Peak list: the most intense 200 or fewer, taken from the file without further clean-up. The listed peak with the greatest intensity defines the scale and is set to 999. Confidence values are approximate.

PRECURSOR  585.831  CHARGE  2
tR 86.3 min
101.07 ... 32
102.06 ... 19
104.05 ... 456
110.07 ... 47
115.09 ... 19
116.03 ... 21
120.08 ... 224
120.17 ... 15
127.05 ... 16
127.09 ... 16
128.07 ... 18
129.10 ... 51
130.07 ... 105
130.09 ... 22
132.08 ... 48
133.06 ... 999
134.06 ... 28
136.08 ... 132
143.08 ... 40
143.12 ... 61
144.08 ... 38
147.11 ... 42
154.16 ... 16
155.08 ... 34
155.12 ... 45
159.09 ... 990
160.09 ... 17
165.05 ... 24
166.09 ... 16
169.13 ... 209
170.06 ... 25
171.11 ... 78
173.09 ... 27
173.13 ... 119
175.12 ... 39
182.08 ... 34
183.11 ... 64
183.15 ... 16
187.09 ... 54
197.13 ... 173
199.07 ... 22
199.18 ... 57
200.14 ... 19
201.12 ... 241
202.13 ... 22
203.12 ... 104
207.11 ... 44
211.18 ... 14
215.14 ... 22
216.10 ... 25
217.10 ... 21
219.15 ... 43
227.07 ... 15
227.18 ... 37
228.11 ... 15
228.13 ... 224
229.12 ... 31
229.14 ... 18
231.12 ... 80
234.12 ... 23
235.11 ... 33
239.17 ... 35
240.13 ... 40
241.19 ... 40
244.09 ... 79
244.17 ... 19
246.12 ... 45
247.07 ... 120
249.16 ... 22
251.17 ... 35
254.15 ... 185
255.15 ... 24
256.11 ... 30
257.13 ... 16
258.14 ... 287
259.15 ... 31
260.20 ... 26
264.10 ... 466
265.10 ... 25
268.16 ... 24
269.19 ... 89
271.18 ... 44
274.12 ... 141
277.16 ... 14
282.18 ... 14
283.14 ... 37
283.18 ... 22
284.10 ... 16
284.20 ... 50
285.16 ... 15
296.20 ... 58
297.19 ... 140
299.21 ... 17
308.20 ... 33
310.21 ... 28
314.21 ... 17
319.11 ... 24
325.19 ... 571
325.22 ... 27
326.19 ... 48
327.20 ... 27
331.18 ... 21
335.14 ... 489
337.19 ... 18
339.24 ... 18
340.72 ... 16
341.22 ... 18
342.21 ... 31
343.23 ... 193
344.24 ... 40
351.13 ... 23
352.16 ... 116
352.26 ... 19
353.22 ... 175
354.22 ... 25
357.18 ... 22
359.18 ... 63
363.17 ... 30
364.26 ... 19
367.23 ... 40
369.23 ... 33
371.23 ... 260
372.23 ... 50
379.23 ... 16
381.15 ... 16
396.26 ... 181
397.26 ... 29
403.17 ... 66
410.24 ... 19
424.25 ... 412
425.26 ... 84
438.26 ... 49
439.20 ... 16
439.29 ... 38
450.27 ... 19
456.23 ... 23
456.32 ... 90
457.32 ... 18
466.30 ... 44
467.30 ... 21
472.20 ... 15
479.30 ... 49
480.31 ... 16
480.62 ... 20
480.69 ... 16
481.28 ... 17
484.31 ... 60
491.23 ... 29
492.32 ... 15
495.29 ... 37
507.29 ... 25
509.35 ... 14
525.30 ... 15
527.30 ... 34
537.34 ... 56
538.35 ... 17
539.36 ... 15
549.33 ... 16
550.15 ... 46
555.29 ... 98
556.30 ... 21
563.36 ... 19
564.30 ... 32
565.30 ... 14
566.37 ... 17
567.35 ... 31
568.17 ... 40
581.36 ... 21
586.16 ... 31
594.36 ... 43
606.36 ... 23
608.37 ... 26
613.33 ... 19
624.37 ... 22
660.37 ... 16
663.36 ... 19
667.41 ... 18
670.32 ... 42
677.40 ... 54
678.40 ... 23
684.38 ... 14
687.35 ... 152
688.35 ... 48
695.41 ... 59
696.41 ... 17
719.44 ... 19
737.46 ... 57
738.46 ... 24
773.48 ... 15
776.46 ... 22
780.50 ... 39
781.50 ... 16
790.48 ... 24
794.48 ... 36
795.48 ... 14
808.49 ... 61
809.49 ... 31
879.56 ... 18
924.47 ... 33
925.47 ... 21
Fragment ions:
133.06	y(1) +N
264.10	y(2) +M
363.17	y(3) +V
491.23	y(5) +GA
687.35	y(7) +PV
201.12	b(2) +IS
314.21	b(3) +L
371.23	b(4) +G
484.31	b(5) +L
581.36	b(6) +P
737.46	b(8) +VG
808.49	b(9) +A
116.03	y(1)-NH3
247.07	y(2)-NH3
670.32	y(7)-NH3
183.11	b(2)-H2O
296.20	b(3)-H2O
353.22	b(4)-H2O
466.30	b(5)-H2O
563.36	b(6)-H2O
719.44	b(8)-H2O
790.48	b(9)-H2O
173.13	a(2)
343.23	a(4)
456.32	a(5)
780.50	a(9)
228.13	int VGA
240.13	int SLG-H2O
254.15	int PVG
258.14	int SLG
268.16	int GLP
284.20	int LGL
310.21	int LPV
325.19	int PVGA
327.20	int VGAV
359.18	int GAVM
367.23	int GLPV
424.25	int PVGAV
555.29	int PVGAVM
104.05	imm. M
134.06	y(1) iso1
202.13	b(2) iso1
229.14	int VGA iso1
255.15	int PVG iso1
259.15	int SLG iso1
265.10	y(2) iso1
326.19	int PVGA iso1
344.24	a(4) iso1
354.22	b(4)-H2O iso1
372.23	b(4) iso1
457.32	a(5) iso1
556.30	int PVGAVM iso1
688.35	y(7) iso1
738.46	b(8) iso1
781.50	a(9) iso1
809.49	b(9) iso1
Best match: ISLGLPVGAVMN
Est. probability: 99%
Chemical formula: C52H91N13O15S | Monoisotopic mass: 1169.6478 Da | Share of listed intensity explained: 48% | Cleavages seen: 10 of 11 | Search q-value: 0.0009 | Precursor neutral mass: 1169.647 Da | Specificity: one end was not made by the enzyme | Stretches of unproven order: I1-S2

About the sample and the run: The sample analysed here came from Drosophila melanogaster. Proteolysis was carried out with trypsin. The measurements used Q Exactive as the mass spectrometer and HCD for fragmentation.